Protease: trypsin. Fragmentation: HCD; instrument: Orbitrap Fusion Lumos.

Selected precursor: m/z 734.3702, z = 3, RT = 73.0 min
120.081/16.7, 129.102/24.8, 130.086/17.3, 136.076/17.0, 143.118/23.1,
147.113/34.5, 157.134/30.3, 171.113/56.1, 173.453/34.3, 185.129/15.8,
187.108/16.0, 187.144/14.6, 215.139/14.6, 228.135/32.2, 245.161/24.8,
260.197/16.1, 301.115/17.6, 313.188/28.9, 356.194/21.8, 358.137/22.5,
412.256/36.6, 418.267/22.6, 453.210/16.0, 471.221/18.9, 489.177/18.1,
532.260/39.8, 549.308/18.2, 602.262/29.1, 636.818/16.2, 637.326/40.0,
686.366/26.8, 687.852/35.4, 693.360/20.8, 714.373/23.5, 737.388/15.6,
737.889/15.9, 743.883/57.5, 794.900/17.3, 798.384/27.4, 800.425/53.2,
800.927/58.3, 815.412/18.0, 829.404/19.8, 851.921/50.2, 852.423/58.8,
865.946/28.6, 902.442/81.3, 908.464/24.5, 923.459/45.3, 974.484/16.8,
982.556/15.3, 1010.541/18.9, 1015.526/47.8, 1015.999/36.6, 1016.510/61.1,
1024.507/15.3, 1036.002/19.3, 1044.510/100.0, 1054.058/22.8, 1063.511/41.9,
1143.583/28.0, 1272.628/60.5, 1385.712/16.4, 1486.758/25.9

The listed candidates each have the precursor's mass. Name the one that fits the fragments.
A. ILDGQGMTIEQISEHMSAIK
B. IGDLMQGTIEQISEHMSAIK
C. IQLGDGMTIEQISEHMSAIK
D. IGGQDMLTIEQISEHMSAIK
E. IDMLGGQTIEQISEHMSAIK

D (IGGQDMLTIEQISEHMSAIK).

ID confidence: 99%
Peaks accounted for: {"129.102": "y(1)-H2O", "130.086": "y(1)-NH3", "143.118": "a(2)", "147.113": "y(1)", "157.134": "internal AI-CO", "171.113": "b(2)", "185.129": "internal AI", "187.144": "internal LT-CO", "215.139": "internal LT", "228.135": "b(3)", "260.197": "y(2)", "301.115": "internal GQD", "356.194": "b(4)", "358.137": "internal GGQD", "418.267": "y(4)", "453.210": "b(5)-H2O", "471.221": "b(5)", "549.308": "y(5)", "602.262": "b(6)", "636.818": "y(11)(2+)", "686.366": "y(6)", "693.360": "y(12)(2+)", "743.883": "y(13)(2+)", "798.384": "b(8)-H2O", "800.425": "y(14)(2+)", "800.927": "y(14)(2+) iso1", "815.412": "y(7)", "865.946": "y(15)(2+)", "902.442": "y(8)", "923.459": "y(16)(2+)", "1015.526": "y(9)", "1015.999": "y(18)(2+)", "1016.510": "y(18)(2+) iso1", "1036.002": "y(19)-NH3(2+)", "1044.510": "y(19)(2+)", "1143.583": "y(10)", "1272.628": "y(11)", "1385.712": "y(12)", "1486.758": "y(13)"}